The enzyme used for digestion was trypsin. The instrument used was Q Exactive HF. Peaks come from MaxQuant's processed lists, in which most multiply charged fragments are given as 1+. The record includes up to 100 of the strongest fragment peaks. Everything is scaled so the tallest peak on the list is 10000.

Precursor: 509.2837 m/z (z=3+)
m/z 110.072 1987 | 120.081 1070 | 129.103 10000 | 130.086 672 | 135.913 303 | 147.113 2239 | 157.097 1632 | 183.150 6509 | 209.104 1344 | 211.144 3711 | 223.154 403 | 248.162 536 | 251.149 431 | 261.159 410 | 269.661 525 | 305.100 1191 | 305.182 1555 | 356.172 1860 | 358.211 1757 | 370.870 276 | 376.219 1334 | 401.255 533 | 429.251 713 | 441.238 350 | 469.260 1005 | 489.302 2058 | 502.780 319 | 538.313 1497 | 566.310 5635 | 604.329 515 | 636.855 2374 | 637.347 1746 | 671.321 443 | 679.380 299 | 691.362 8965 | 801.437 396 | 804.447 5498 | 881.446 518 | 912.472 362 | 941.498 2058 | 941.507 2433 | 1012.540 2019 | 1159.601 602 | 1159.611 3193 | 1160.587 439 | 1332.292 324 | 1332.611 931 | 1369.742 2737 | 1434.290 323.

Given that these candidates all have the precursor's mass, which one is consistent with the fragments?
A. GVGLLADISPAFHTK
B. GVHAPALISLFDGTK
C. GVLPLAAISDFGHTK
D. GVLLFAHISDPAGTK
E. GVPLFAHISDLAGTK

Selected: E, GVPLFAHISDLAGTK. Matched b and y ions by option: 4 for A, 5 for B, 5 for C, 6 for D and 14 for E.

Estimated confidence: firm
Fragment annotation: 129.103 is a2; 691.362 is y7; 183.150 is int(PL-CO); 566.310 is int(PLFAH); 804.447 is y8; 211.144 is int(PL); 1159.611 is y11; 1369.742 is y13; 941.507 is y9; 636.855 is y12^2; 147.113 is y1; 489.302 is y5; 1012.540 is y10; 110.072 is imm(H); 356.172 is int(FAH); 358.211 is y4-H2O; 157.097 is b2; 305.182 is y3; 209.104 is int(AH); 376.219 is y4; 120.081 is imm(F); 469.260 is int(LFAH); 429.251 is int(PLFA); 130.086 is y1-NH3; 248.162 is y2; 604.329 is y6; 251.149 is int(HI); 261.159 is int(LF); 223.154 is int(HI-CO)